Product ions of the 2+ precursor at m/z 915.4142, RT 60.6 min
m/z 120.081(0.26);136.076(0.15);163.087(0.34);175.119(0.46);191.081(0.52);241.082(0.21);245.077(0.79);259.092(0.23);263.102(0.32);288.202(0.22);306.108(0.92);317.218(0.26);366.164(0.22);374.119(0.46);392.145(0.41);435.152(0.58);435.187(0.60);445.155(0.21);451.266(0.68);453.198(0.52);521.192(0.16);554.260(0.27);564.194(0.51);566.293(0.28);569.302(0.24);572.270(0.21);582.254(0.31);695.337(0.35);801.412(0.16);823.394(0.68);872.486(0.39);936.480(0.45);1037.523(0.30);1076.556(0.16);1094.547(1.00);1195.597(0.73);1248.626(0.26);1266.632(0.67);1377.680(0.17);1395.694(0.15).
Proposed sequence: (+43.01)-FDEEATGTIQEDYLR - near certain
PTMs: carbamylation on the N-terminus; Formula: C78H116N20O31; Monoisotopic mass: 1828.8115 Da; Precursor error: +1.3 ppm; Intensity explained: 71%; Residues the ladder does not order: none
Fragment matches:
m/z 120.081(0.26) "immonium F";136.076(0.15) "immonium Y";163.087(0.34) "a1";175.119(0.46) "y1";191.081(0.52) "b1";241.082(0.21) "internal EE-18";245.077(0.79) "internal DE";259.092(0.23) "internal EE";263.102(0.32) "none";288.202(0.22) "y2";306.108(0.92) "b2";317.218(0.26) "none";366.164(0.22) "none";374.119(0.46) "internal DEE";392.145(0.41) "none";435.152(0.58) "b3";435.187(0.60) "none";445.155(0.21) "internal DEEA";451.266(0.68) "y3";453.198(0.52) "none";521.192(0.16) "none";554.260(0.27) "none";564.194(0.51) "b4";566.293(0.28) "y4";569.302(0.24) "none";572.270(0.21) "none";582.254(0.31) "none";695.337(0.35) "y5";801.412(0.16) "none";823.394(0.68) "y6";872.486(0.39) "none";936.480(0.45) "y7";1037.523(0.30) "y8";1076.556(0.16) "none";1094.547(1.00) "y9";1195.597(0.73) "y10";1248.626(0.26) "y11-18";1266.632(0.67) "y11";1377.680(0.17) "none";1395.694(0.15) "none".

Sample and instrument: Taxon: Homo sapiens. Sample conditions: clinical group: histologically normal; time: adult; material: monocytes; extract: basic reversed-phase peptide fractionation; method: basic reversed-phase fractionation, LTQ Orbitrap Elite; fraction: 26. Fragmentation type: HCD.